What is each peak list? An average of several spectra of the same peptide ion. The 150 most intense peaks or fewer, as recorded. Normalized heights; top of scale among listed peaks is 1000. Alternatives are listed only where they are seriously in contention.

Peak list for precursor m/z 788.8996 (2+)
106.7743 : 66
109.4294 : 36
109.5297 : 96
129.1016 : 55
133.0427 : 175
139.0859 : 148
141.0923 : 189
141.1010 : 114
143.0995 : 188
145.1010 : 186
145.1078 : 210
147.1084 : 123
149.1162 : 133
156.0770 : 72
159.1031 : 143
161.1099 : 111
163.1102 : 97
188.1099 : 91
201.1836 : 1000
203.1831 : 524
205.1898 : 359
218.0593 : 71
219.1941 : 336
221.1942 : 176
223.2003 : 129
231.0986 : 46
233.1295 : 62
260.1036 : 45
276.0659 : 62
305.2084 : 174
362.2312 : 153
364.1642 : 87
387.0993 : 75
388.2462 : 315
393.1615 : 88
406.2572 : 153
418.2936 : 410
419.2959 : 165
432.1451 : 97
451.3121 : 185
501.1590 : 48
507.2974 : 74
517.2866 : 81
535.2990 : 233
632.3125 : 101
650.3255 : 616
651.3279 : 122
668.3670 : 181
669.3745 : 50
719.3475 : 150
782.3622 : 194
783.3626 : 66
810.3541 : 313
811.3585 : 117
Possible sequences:
  [iTRAQ8plex]-TEDC[Carbamidomethyl]VGC[Carbamidomethyl]K[iTRAQ8plex] - 0.99
PTMs: an iTRAQ 8-plex tag on the N-terminus, carbamidomethylation on C4, carbamidomethylation on C7 and an iTRAQ 8-plex tag on K8 | Monoisotopic mass: 1575.7846 Da | Share of listed intensity explained: 31% | Species: Arabidopsis thaliana
Fragment ions: 451.3121: y1; 668.3670: y3; 406.2572: b1; 535.2990: b2; 650.3255: b3; 810.3541: b4; 517.2866: b2-H2O; 632.3125: b3-H2O; 782.3622: a4; 432.1451: internal DC[Carbamidomethyl]VG; 133.0427: C(cam) immonium; 305.2084: intact tag; 651.3279: b3 iso1; 669.3745: y3 iso1; 783.3626: a4 iso1; 811.3585: b4 iso1

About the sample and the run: Taxon: Arabidopsis thaliana. The technique used to fragment the peptides was HCD.